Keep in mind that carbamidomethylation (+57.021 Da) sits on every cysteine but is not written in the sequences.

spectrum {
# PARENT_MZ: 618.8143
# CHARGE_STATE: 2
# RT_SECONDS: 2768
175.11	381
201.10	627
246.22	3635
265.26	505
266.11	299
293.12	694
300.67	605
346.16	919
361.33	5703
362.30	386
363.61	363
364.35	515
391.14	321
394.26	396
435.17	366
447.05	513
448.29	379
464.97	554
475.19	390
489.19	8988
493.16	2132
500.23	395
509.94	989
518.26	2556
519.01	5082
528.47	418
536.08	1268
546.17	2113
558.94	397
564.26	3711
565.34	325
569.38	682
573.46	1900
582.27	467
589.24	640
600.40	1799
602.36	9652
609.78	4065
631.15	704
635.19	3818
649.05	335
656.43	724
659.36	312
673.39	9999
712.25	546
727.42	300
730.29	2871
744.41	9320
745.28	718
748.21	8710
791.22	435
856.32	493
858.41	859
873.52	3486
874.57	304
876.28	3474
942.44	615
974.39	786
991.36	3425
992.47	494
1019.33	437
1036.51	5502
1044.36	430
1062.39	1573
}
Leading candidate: VTYEAALQDAR
Reliability: 0.99
PTMs: none | Elemental formula: C53H85N15O19 | Theoretical neutral mass: 1235.6146 Da | Precursor error: -0.5 ppm | Matched intensity: 85% | Protein: Major ampullate spidroin 1D variant 1 (MaSp1D1, A0A8X6QZ34) | Residues: 426-436 | Precursor neutral mass: 1235.614 Da | Order not fixed by the main ion series: none
Peak identities: 175.11 [y1], 201.10 [b2], 246.22 [y2], 346.16 [b3-H2O], 361.33 [y3], 362.30 [y3 iso1], 475.19 [b4-H2O], 489.19 [y4], 493.16 [b4], 509.94 [y9-H2O 2+], 519.01 [y9 2+], 546.17 [b5-H2O], 564.26 [b5], 565.34 [b5 iso1], 569.38 [y10 2+], 602.36 [y5], 609.78 [p-H2O 2+], 635.19 [b6], 656.43 [y6-NH3], 673.39 [y6], 727.42 [y7-NH3], 730.29 [b7-H2O], 744.41 [y7], 745.28 [y7 iso1], 748.21 [b7], 856.32 [y8-NH3], 858.41 [b8-H2O], 873.52 [y8], 874.57 [y8 iso1], 876.28 [b8], 974.39 [b9-NH3], 991.36 [b9], 992.47 [b9 iso1], 1036.51 [y9], 1044.36 [b10-H2O], 1062.39 [b10]

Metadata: Material from Nephila pilipes was analysed. Experimental condition: material: dragline silk. Proteins were subjected to digestion with trypsin. What were the spectra measured on? LTQ Orbitrap. Expect fragment mass errors of up to 0.5 m/z.